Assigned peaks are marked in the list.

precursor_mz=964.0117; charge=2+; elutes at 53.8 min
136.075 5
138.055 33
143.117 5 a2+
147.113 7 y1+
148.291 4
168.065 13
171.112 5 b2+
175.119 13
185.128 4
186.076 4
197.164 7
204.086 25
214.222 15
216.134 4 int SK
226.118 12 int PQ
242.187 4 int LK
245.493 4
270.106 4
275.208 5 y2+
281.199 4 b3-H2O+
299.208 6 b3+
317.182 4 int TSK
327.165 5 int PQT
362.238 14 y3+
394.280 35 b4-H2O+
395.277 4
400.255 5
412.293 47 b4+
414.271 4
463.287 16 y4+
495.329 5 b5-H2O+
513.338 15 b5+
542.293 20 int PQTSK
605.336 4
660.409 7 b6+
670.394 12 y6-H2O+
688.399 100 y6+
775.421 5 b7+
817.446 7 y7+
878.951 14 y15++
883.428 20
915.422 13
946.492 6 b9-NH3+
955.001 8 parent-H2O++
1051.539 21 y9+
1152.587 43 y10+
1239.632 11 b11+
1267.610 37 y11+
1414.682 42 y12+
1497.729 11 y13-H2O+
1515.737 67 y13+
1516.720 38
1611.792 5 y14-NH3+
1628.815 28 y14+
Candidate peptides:
1) GLKLTFDTSFEPQTSKK [high, 99%]
Mods: none; Molecular formula: C87H139N21O28; Theoretical neutral mass: 1926.0098 Da; Error: -0.5 ppm; Bonds covered: 13 of 16; Organism: Dreissena polymorpha; Measured neutral mass: 1926.009 Da

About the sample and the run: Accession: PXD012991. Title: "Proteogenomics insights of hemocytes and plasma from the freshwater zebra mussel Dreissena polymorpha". Taxonomy: Dreissena polymorpha. Peptides were generated by digestion with trypsin. The mass spectrometer was Q Exactive.